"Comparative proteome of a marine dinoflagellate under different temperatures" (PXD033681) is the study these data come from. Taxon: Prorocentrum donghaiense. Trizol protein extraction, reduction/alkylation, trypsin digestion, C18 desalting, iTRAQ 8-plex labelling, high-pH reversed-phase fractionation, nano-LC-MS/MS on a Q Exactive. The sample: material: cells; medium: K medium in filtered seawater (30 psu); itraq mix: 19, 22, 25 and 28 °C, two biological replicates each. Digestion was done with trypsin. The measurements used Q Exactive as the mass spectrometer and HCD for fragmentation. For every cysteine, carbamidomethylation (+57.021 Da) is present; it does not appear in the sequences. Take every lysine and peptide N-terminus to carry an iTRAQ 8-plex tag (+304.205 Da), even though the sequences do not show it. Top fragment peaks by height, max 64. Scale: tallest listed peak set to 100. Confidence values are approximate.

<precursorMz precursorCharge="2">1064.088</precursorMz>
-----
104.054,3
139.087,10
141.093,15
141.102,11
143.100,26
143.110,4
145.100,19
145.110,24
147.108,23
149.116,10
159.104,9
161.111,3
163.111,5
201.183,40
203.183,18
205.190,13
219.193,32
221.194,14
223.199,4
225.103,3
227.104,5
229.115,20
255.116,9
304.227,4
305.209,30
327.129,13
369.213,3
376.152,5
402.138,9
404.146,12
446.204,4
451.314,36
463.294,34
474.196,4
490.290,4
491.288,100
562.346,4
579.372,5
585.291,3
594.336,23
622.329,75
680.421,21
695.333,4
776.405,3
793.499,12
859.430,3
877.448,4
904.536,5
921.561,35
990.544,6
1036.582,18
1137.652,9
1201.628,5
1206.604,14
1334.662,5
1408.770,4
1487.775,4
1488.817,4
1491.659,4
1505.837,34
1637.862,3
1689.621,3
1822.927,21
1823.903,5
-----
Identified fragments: b1 491.288, b2 622.329, y1 451.314, y5 921.561, y11 1505.837, a1 463.294, cleaved tag 305.209, a2 594.336, y3 680.421, y6 1036.582, b8 1206.604, y4 793.499, y5-NH3 904.536, y2 579.372, b9 1334.662, y11-NH3 1488.817, b5 877.448, y2-NH3 562.346, immonium M 104.054, int(PGTL) 369.213, b4 776.405, b5-H2O 859.430
Leading candidate: WMPGTLTN[+0.9840]QITQK, 99%
Modified residues: deamidation on N8
Chemical formula: C81[13C]14H155N23[15N]2O27S
Calculated monoisotopic mass: 2126.1655 Da
Intensity explained: 52%
Bonds covered: 10 of 12
Observed mass: 2126.161 Da
Order not fixed by the main ion series: P3-G4, L6-T7